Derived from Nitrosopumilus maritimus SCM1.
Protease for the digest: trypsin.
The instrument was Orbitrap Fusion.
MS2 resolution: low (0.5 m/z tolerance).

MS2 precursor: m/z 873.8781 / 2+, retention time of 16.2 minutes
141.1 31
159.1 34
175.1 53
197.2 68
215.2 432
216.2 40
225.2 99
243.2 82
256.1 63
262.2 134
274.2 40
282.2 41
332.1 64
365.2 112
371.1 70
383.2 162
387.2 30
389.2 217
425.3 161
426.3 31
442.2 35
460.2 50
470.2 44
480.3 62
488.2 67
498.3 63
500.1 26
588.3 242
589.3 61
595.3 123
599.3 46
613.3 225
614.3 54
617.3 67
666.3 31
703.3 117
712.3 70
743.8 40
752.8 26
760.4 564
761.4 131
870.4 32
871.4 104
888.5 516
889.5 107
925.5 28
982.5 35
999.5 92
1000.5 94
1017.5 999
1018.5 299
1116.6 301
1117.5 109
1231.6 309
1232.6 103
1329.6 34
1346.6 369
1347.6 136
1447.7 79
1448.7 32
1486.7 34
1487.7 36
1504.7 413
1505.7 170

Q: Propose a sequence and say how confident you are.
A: EIGTDDVEQGDYYSR [near certain]

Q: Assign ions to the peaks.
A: 175.1 -> y1, 215.2 -> a2, 225.2 -> b2-H2O, 243.2 -> b2, 262.2 -> y2, 282.2 -> b3-H2O, 383.2 -> b4-H2O, 425.3 -> y3, 426.3 -> y3 13C, 488.2 -> a5, 498.3 -> b5-H2O, 588.3 -> y4, 589.3 -> y4 13C, 613.3 -> b6-H2O, 703.3 -> y5, 712.3 -> b7-H2O, 752.8 -> y13++, 760.4 -> y6, 761.4 -> y6 13C, 870.4 -> y7-H2O, 871.4 -> y7-NH3, 888.5 -> y7, 889.5 -> y7 13C, 999.5 -> y8-H2O, 1000.5 -> y8-NH3, 1017.5 -> y8, 1018.5 -> y8 13C, 1116.6 -> y9, 1117.5 -> y9 13C, 1231.6 -> y10, 1232.6 -> y10 13C, 1329.6 -> y11-NH3, 1346.6 -> y11, 1347.6 -> y11 13C, 1447.7 -> y12, 1448.7 -> y12 13C, 1486.7 -> y13-H2O, 1487.7 -> y13-NH3, 1504.7 -> y13, 1505.7 -> y13 13C

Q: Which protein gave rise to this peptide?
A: Uncharacterized protein (Nmar_1042, A9A3K6), residues 33 to 47.